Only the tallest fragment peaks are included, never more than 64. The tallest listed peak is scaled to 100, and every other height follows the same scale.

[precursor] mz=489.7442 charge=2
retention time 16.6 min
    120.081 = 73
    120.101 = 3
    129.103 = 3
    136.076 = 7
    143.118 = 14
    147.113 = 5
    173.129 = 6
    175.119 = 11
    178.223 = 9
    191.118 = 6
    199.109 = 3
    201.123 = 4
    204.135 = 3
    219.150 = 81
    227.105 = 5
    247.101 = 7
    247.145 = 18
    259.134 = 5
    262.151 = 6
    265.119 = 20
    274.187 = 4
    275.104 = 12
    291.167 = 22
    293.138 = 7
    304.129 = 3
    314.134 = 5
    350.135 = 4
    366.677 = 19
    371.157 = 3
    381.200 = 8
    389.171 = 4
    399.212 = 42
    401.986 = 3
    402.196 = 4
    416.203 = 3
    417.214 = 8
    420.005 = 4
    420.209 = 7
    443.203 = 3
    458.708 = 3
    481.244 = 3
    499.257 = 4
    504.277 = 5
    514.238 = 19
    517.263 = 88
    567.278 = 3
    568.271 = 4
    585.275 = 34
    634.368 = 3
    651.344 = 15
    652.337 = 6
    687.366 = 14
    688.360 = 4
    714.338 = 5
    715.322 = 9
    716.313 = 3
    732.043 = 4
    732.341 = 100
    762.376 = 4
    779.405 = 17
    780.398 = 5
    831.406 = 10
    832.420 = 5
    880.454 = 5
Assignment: FVFADHSR
Certainty: near certain
Mods: none
Molecular formula: C45H63N13O12
Calculated monoisotopic mass: 977.4719 Da
Precursor mass error: +2.0 ppm
Bonds covered: 7 of 7
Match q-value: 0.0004
Measured neutral mass: 977.474 Da
Stretches of unproven order: none
Assignments:
m/z 120.081: immonium F
m/z 175.119: y1
m/z 219.150: a2
m/z 247.145: b2
m/z 262.151: y2
m/z 293.138: y5 2+
m/z 366.677: y6 2+
m/z 381.200: y3-H2O
m/z 399.212: y3
m/z 416.203: y7 2+
m/z 514.238: y4
m/z 585.275: y5
m/z 714.338: y6-H2O
m/z 715.322: y6-NH3
m/z 732.341: y6
m/z 831.406: y7

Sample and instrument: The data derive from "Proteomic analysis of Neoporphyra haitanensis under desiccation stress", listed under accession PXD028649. Sample origin: Pyropia haitanensis. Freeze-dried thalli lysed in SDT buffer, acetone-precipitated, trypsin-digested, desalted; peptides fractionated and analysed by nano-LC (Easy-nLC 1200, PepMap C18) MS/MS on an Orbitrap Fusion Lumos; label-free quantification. The sample was digested using trypsin. Fragment spectra were generated by HCD and measured on Orbitrap Fusion Lumos.